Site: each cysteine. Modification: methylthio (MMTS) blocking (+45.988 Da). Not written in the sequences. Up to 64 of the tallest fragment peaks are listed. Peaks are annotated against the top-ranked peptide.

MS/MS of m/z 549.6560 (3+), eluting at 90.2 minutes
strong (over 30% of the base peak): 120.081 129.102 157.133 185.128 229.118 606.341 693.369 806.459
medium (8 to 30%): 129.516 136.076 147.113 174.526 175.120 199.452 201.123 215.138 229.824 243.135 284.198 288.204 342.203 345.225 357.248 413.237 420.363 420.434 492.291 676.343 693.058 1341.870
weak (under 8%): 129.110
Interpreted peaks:
  120.081 F immonium
  157.133 a2
  175.120 y1
  185.128 b2
  201.123 internal-LS
  215.138 internal-LT
  229.118 internal-VE
  243.135 internal-EI
  284.198 b3
  288.204 y2
  342.203 internal-LVE
  345.225 y3
  413.237 b4
  492.291 y4
  606.341 y5
  676.343 y6-NH3
  693.369 y6
  806.459 y7
Top candidate: ALVEILTTLSNFGIR (confident, 99%)
Modified residues: none
Molecular formula: C75H127N19O22
Calculated monoisotopic mass: 1645.9403 Da
Mass error: +3.6 ppm
Explained intensity: 72%
Bond coverage: 10 of 14
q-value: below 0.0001
Precursor neutral mass: 1645.946 Da

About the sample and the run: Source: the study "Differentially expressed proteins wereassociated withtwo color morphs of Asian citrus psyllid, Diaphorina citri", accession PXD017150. Species: Diaphorina citri. The sample was digested using trypsin. Analysis was carried out on Q Exactive.